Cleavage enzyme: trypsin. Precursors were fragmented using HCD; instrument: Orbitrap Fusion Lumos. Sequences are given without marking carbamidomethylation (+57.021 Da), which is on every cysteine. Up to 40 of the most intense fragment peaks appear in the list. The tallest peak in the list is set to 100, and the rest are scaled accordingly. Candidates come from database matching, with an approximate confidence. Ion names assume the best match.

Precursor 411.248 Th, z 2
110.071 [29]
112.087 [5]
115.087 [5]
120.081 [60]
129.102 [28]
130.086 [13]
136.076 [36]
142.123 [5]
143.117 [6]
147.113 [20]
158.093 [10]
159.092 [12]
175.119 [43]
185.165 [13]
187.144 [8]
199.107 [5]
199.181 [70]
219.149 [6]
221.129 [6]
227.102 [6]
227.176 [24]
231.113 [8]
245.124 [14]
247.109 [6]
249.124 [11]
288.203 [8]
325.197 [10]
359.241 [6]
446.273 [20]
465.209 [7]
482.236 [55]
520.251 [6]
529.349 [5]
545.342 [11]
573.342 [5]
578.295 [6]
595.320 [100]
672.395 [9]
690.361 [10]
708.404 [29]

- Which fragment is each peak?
  175.119 is y1 +R, 482.236 is y4 +GYS, 595.320 is y5 +I, 708.404 is y6 +L, 227.176 is b2 +IL, 158.093 is y1-NH3, 245.124 is y2-NH3, 465.209 is y4-NH3, 578.295 is y5-NH3, 199.181 is a2, 112.087 is imm R-NH3, 136.076 is imm Y

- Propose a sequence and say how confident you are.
  ILIGYSR
Confidence in the match: strong

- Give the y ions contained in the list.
  y1, y4, y5 and y6.

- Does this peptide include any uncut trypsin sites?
  None.